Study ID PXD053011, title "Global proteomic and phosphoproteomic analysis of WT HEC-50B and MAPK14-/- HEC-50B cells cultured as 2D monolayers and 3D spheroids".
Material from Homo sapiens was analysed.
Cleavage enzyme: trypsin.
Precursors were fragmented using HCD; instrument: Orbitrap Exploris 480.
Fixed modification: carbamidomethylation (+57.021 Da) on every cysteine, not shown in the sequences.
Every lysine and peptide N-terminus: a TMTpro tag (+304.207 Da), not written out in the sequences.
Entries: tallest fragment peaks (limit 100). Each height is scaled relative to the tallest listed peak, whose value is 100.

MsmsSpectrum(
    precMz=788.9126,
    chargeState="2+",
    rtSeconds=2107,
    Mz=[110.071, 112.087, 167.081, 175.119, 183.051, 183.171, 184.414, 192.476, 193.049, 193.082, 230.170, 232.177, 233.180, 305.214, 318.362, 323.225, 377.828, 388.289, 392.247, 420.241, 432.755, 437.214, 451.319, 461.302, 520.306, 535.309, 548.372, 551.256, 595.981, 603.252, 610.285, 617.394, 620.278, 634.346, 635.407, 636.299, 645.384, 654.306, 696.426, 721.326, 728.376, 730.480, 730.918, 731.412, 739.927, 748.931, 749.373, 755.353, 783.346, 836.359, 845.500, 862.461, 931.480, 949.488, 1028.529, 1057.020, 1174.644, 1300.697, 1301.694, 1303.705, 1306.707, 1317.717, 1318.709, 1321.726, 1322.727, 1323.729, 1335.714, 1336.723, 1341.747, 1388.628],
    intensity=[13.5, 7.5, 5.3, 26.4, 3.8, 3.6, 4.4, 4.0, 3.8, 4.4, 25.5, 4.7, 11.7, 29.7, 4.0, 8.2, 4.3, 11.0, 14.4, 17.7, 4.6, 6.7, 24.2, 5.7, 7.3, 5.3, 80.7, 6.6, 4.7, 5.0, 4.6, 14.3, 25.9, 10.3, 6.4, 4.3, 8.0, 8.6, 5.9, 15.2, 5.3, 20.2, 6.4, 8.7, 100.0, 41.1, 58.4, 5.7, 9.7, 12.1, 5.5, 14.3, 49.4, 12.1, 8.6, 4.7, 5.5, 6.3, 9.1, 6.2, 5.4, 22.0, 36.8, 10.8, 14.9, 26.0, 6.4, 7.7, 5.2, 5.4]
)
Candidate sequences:
1. SQNDIS[+79.9663]PK (confidence 99%)
PTMs: phosphorylation on S6 | Formula: C52[13C]14H112N13[15N]4O24P | Calculated mass: 1575.8155 Da | Matched intensity: 44% | Cleavages seen: 7 of 7 | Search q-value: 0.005 | Protein: Nucleolar RNA helicase 2 (DDX21, Q9NR30) | Protein's organism: Homo sapiens | Measured neutral mass: 1575.811 Da | Specificity: one end was not made by the enzyme
Explained peaks: 451.319 y1, 548.372 y2, 392.247 b1, 520.306 b2, 634.346 b3, 749.373 b4, 862.461 b5, 617.394 y3-H3PO4, 730.480 y4-H3PO4, 845.500 y5-H3PO4, 931.480 b6-H3PO4, 1028.529 b7-H3PO4, 739.927 precursor-H3PO4^2, 305.214 tag ion